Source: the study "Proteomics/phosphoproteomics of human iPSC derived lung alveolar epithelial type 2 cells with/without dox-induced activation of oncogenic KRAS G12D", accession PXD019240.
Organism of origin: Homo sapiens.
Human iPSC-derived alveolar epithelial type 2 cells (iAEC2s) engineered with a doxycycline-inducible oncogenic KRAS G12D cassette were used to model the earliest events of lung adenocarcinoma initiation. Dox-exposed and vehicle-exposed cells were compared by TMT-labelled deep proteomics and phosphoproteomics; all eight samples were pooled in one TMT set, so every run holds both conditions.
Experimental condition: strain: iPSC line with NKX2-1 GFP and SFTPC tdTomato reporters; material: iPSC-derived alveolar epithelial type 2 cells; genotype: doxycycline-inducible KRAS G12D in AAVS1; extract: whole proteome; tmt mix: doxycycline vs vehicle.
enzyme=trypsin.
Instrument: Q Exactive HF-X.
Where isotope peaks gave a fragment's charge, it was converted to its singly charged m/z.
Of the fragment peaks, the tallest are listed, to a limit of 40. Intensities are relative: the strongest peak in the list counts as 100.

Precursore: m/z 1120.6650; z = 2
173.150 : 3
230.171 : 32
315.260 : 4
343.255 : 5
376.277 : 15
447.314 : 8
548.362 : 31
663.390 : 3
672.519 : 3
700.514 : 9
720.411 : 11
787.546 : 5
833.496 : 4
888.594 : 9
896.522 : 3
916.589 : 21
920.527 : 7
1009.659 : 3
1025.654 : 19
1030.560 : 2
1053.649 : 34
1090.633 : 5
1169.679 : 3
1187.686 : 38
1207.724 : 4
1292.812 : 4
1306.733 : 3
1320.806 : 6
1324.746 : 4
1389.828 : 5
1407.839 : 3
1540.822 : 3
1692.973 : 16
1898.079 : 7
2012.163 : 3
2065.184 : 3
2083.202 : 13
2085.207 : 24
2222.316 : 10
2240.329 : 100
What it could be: {"[TMT6plex]-IK[TMT6plex]SEHPGLSIGDTAK[TMT6plex]": 0.99}
Theoretical neutral mass: 2239.3145 Da; Mass error: +0.4 ppm; Matched intensity: 87%; Backbone bonds with an ion: 14 of 14; Source protein: High mobility group protein B2 (HMGB2, P26583); Location: 113-127; Species: Homo sapiens; Neutral mass: 2239.315 Da
Annotated peaks:
173.150 : 3 <none>
230.171 : 32 <whole tag>
315.260 : 4 <a1>
343.255 : 5 <b1>
376.277 : 15 <y1>
447.314 : 8 <y2>
548.362 : 31 <y3>
663.390 : 3 <y4>
672.519 : 3 <a2>
700.514 : 9 <b2>
720.411 : 11 <y5>
787.546 : 5 <b3>
833.496 : 4 <y6>
888.594 : 9 <a4>
896.522 : 3 <none>
916.589 : 21 <b4>
920.527 : 7 <y7>
1009.659 : 3 <none>
1025.654 : 19 <a5>
1030.560 : 2 <none>
1053.649 : 34 <b5>
1090.633 : 5 <y9>
1169.679 : 3 <y10-18>
1187.686 : 38 <y10>
1207.724 : 4 <b7>
1292.812 : 4 <a8>
1306.733 : 3 <y11-18>
1320.806 : 6 <b8>
1324.746 : 4 <y11>
1389.828 : 5 <b9-18>
1407.839 : 3 <b9>
1540.822 : 3 <y13>
1692.973 : 16 <b12>
1898.079 : 7 <y14>
2012.163 : 3 <none>
2065.184 : 3 <none>
2083.202 : 13 <none>
2085.207 : 24 <none>
2222.316 : 10 <none>
2240.329 : 100 <prec>